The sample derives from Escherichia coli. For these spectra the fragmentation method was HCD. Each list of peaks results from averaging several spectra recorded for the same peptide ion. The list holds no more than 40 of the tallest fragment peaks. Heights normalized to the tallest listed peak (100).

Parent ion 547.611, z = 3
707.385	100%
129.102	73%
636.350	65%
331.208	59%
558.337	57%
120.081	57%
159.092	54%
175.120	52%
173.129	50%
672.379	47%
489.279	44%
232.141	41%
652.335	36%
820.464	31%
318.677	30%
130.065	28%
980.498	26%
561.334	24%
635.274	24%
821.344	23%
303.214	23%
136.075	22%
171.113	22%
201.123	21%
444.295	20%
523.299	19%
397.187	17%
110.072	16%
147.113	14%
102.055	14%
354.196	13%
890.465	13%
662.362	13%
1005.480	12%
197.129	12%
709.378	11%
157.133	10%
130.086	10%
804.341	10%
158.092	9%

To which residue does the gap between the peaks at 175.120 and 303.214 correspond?
They sit 128.094 apart, and that matches lysine (K) (residue mass 128.095).

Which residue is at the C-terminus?
Arginine, written R.

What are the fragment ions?
Imm-E = 102.055, Imm-F = 120.081, Imm-Y = 136.075, y1-NH3 = 158.092, Imm-W = 159.092, y1 = 175.120, y2 = 303.214, y5++ = 318.677, y6++ = 354.196, y4 = 489.279, b5 = 635.274, y5 = 636.350, y6 = 707.385, y7 = 820.464, b8 = 1005.480

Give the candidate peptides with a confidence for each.
NDKNYWLAFGEKR (near certain)

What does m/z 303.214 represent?
The peak at m/z 303.214 is the ion y2, which here means the last 2 residues (KR), charge 1+.